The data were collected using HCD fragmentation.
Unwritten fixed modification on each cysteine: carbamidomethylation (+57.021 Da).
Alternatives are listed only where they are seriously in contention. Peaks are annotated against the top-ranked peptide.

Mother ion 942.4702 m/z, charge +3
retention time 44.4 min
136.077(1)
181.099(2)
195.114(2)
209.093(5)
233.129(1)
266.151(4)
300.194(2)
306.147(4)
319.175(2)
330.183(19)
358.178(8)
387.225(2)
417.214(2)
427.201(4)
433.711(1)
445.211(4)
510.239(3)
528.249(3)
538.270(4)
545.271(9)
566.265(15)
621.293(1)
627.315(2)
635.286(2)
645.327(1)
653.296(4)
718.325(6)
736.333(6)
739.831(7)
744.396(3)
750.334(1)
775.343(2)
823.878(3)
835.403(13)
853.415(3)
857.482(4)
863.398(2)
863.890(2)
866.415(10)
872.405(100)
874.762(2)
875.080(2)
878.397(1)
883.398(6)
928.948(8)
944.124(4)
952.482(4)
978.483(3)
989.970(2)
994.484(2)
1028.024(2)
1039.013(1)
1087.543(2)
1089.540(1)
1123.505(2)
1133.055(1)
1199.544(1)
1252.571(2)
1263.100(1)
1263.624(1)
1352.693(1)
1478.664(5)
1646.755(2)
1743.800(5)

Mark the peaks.
319.175: y3 +GSR; 545.271: y5 +PE; 866.415: y8 +PSH; 433.711: y8++; 994.484: y9 +Q; 1123.505: y10 +E; 1252.571: y11 +E; 1478.664: y13 +PE; 739.831: y13++; 775.343: y14++ +A; 1646.755: y15 +P; 823.878: y15++; 1743.800: y16 +P; 872.405: y16++; 928.948: y17++ +I; 978.483: y18++ +V; 1028.024: y19++ +V; 528.249: y5-NH3; 863.398: y16-H2O++; 863.890: y16-NH3++; 209.093: b2-NH3; 306.147: b3-NH3; 566.265: b5-NH3; 653.296: b6-NH3; 853.415: b8-NH3; 952.482: b9-NH3; 195.114: internal PP; 266.151: internal PPA; 300.194: internal TVV; 358.178: internal PPY; 387.225: internal STVV; 445.211: internal PPYS; 621.293: internal PPAPEE; 645.327: internal PPYSTV; 136.077: Imm-Y

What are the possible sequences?
* QPPPYSTVVIPPAPEEEQPSHPEGSR: almost certain

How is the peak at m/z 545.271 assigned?
m/z: 545.271 | Ion: y5 | Description: the last 5 residues (PEGSR), charge 1+

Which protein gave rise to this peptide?
Transmembrane protein 139 (TMEM139, Q8IV31), residues 110 to 135.